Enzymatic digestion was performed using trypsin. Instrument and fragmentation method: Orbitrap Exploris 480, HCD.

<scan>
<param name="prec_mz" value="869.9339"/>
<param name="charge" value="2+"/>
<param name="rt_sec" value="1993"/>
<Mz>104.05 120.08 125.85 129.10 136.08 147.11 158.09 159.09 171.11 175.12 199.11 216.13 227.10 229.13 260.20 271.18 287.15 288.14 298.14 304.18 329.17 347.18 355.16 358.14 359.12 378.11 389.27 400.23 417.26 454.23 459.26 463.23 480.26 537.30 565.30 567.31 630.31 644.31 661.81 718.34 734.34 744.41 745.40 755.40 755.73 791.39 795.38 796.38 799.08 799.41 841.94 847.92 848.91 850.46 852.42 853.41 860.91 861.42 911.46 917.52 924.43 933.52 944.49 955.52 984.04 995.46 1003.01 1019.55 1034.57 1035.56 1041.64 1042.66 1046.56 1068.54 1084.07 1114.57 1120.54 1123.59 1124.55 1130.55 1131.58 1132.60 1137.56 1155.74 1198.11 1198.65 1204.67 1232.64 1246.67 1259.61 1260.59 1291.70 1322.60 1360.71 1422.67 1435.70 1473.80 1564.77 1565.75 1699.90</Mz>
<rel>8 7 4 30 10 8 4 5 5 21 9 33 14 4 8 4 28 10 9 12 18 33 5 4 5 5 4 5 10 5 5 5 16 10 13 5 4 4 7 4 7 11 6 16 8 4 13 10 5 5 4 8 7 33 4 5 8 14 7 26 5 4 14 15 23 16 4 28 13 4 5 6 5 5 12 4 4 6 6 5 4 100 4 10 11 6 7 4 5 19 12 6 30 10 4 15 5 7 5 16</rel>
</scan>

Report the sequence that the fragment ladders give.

The 2+ precursor at m/z 869.9339 corresponds to a neutral mass of 1737.853 Da.

y ladder from the C-terminus, baseline water + proton = 19.018:
y1 175.12: +156.10 = R
y? 480.26: +305.14 = an unassigned stretch
y? 795.38: +315.12 = a gap that fits E + W (order open)
y? 924.43: +129.05 = E
y? 995.46: +71.03 = A
y? 1322.60: +327.14 = an unassigned stretch
y? 1435.70: +113.10 = L/I
Gap between the last y ion and the whole peptide (MH+): 303.16 = a gap that fits F + R (order open)

The b series is read from the N-terminus and starts from a proton (1.007):
b2 304.18: +303.17 = a gap that fits F + R (order open)
b3 417.26: +113.08 = L/I
b? 744.41: +327.15 = an unassigned stretch
b? 944.49: +200.08 = a gap that fits A + E, or C + P (order open)
b? 1130.55: +186.06 = W
b? 1259.61: +129.06 = E
b? 1422.67: +163.06 = Y
Last b ion to MH+ minus water: 298.18 = an unassigned stretch

b 1422.67 plus y 175.12 differs from the neutral mass plus two protons by 142.08 = a mass that would fit A + A

Putting the steps together: <gap 303.17>L<gap 327.15>AEWEY<gap 142.08>R. This is not a full sequence. L stands for leucine or isoleucine, which have the same mass.

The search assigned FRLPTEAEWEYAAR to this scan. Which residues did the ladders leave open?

Gap 303.17 -> FR (303.170)
Gap 327.15 -> PTE (327.143)
Gap 142.08 -> AA (142.074)
The whole peptide comes to 1737.847 Da, against 1737.853 measured.

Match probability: 0.99
Labelled peaks: {"1322.60": "y11", "287.15": "b2-NH3", "175.12": "y1", "1259.61": "b10", "480.26": "y4", "995.46": "y8", "1435.70": "y12", "861.42": "precursor-NH3(2+)", "944.49": "b8", "795.38": "y6", "304.18": "b2", "744.41": "b6", "136.08": "imm(Y)", "417.26": "b3", "860.91": "precursor-H2O(2+)", "120.08": "imm(F)", "661.81": "y11(2+)", "1564.77": "b13", "400.23": "b3-NH3", "1130.55": "b9", "463.23": "y4-NH3", "924.43": "y7", "159.09": "imm(W)", "389.27": "a3", "158.09": "y1-NH3", "718.34": "y12(2+)", "630.31": "b10(2+)", "1422.67": "b11", "229.13": "y2-NH3"}
Looks chimeric with: SKMPEAGPLPEINLSEPQRFELK (3+), giving y1 147.11, b2 216.13, y2 260.20, b3 347.18, b6 644.31, y7 917.52, y8 1046.56, b11 1137.56, y12 1473.80